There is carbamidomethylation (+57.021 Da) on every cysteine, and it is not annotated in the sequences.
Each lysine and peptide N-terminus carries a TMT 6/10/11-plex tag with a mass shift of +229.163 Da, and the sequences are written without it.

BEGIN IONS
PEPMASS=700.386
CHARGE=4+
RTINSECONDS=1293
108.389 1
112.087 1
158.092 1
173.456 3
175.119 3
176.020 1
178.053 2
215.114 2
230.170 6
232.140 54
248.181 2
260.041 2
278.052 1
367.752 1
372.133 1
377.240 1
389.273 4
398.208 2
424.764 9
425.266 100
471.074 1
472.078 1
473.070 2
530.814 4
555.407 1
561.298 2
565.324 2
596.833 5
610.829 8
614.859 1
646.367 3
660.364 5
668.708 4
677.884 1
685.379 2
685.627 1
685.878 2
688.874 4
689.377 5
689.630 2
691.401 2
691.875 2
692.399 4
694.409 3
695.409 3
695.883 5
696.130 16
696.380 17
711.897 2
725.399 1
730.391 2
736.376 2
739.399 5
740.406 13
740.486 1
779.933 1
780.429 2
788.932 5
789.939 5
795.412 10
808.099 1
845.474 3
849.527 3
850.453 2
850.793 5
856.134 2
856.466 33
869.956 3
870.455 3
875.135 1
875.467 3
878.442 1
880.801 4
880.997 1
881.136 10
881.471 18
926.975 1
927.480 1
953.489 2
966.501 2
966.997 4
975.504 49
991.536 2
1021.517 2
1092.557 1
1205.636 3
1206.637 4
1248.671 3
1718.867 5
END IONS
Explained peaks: 112.087: R-NH3 immonium; 158.092: y1-NH3; 175.119: y1; 215.114: y2-NH3; 230.170: cleaved tag; 232.140: y2; 367.752: b2++; 372.133: int PNC; 377.240: b1; 398.208: y7++; 425.266: b3++; 530.814: b5++; 561.298: y5; 610.829: b6++; 660.364: b7++; 668.708: b14+++; 688.874: b8++; 689.377: b8++ iso1; 695.883: precursor-H2O++++; 696.130: precursor-NH3++++; 696.380: precursor-NH3++++ iso1; 711.897: y13++; 730.391: b9-H2O++; 739.399: b9++; 740.406: y14++; 779.933: b10-H2O++; 780.429: b17+++; 788.932: b10++; 789.939: y15++; 795.412: y7; 808.099: y20+++; 845.474: b11++; 849.527: b3; 856.466: b19+++; 869.956: y16++; 870.455: y16++ iso1; 875.467: b20+++; 880.997: b12++; 926.975: y17++; 927.480: y17++ iso1; 966.501: y18-H2O++; 966.997: y18-NH3++; 975.504: y18++; 1021.517: y9-NH3; 1092.557: y10-NH3; 1205.636: y11-NH3; 1206.637: y11-NH3 iso1
Shortlist: {"FKDPNCVGTVLASRPHTLDGR": 0.99}
Modified residues: only the fixed ones | Bond coverage: 17 of 20 | Species: Homo sapiens | Measured neutral mass: 2797.515 Da | Residues whose order the peaks leave open: S13-R14, P15-H16, L18-D19

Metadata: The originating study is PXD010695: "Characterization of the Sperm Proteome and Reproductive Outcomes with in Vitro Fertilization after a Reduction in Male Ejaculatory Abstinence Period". The biological source of the sample is Homo sapiens. Recorded for this sample: material: sperm from semen; clinical group: normal. Peptides were produced with trypsin as the protease. Measured on Orbitrap Fusion (HCD).